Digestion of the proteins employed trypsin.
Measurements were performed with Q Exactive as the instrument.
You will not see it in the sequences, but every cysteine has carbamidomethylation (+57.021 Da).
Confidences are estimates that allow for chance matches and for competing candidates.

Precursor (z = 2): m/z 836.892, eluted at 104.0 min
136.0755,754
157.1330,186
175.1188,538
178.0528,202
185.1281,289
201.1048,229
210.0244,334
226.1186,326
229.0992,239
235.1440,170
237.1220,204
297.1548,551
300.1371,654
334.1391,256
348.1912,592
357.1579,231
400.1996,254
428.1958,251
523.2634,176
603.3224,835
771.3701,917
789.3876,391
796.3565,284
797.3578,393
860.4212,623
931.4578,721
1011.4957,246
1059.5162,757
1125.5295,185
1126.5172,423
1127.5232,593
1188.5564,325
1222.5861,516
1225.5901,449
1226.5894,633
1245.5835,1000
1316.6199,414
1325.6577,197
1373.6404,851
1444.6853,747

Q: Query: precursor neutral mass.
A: It comes to 1671.769 Da, via (m/z − 1.00728) × 2.

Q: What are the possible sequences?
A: MPAGAGEQAAADWLER
P(correct): 99%
Alternative assignments: none close

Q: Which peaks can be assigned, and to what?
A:
  175.1188 y1
  603.3224 y4
  789.3876 y6
  860.4212 y7
  931.4578 y8
  1059.5162 y9
  1188.5564 y10
  1245.5835 y11
  1316.6199 y12
  1373.6404 y13
  1444.6853 y14
  771.3701 y15 2+
  229.0992 b2
  300.1371 b3
  357.1579 b4
  428.1958 b5
  201.1048 a2
  400.1996 a5
  226.1186 internal-PAG
  297.1548 internal-PAGA

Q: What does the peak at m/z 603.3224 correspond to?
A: m/z 603.3224 is labelled y4, which refers to the last 4 residues (WLER), charge 1+.